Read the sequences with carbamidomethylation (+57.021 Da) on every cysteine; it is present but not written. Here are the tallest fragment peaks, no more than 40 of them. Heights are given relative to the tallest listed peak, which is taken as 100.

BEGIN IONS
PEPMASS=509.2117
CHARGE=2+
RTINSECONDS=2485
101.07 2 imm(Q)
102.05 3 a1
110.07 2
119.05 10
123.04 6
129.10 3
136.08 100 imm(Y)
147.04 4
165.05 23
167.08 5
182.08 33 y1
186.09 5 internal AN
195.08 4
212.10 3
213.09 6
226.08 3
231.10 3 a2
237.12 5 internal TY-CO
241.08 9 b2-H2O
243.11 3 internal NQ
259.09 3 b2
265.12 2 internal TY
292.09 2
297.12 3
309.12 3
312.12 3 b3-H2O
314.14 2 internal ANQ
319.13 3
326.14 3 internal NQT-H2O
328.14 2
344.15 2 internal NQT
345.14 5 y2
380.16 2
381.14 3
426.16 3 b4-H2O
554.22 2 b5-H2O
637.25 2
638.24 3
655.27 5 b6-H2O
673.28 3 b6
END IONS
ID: EEANQTYY
Confidence: uncertain, 45%
Other contenders: none
Precursor neutral mass: 1016.409 Da

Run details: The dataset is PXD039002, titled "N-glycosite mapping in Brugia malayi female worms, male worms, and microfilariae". Sample species: Brugia malayi. The study maps N-linked glycosylation sites across the proteome of the filarial parasite Brugia malayi at three host stages: adult female worms, adult male worms and microfilariae. Tryptic peptides were deglycosylated with PNGase F in 18O water, either without enrichment (total) or after Fbs1-GYR enrichment of N-glycopeptides. Each stage sample was a pooled lysate analysed in technical triplicate. Sample details: material: whole worms; time: adult female; treatment: PNGase F deglycosylation in 18O water; extract: total tryptic peptides (no enrichment). Protease: trypsin. The fragmentation method was HCD, and the measurements were made on Q Exactive.